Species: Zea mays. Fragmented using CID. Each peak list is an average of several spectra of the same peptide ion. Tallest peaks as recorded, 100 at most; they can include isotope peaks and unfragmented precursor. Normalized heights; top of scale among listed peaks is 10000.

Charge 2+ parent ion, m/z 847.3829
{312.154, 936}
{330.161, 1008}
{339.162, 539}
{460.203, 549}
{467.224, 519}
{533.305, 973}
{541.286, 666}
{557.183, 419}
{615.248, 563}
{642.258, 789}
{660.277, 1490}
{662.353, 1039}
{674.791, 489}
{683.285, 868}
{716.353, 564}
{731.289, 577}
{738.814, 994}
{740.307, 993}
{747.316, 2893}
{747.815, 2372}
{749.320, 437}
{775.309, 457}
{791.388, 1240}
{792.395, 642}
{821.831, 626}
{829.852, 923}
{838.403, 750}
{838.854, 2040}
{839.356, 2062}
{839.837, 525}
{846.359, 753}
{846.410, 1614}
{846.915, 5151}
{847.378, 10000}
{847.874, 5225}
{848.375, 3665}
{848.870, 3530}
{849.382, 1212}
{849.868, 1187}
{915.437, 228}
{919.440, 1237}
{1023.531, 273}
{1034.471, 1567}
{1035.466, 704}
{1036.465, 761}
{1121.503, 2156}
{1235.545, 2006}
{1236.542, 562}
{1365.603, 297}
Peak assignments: 533.305 y4, 662.353 y5, 791.388 y6, 919.440 y7, 1034.471 y8, 1121.503 y9, 1235.545 y10, 747.316 y12++, 330.161 b3, 660.277 b6, 775.309 b7, 312.154 b3-H2O, 838.854 p-NH3++, 847.378 p++, 747.815 y12++ M+1, 792.395 y6 M+1, 839.356 p-NH3++ M+1, 847.874 p++ M+1, 848.375 p++ M+2, 848.870 p++ M+3, 1035.466 y8 M+1, 1036.465 y8 M+2, 1236.542 y10 M+1
Peptide: SIEENSDQEEC[+57.0215]IIK, probability 99%
Calculated mass: 1692.7512 Da; Share of listed intensity explained: 68%; Order not fixed by the main ion series: S1-I2, C11-K14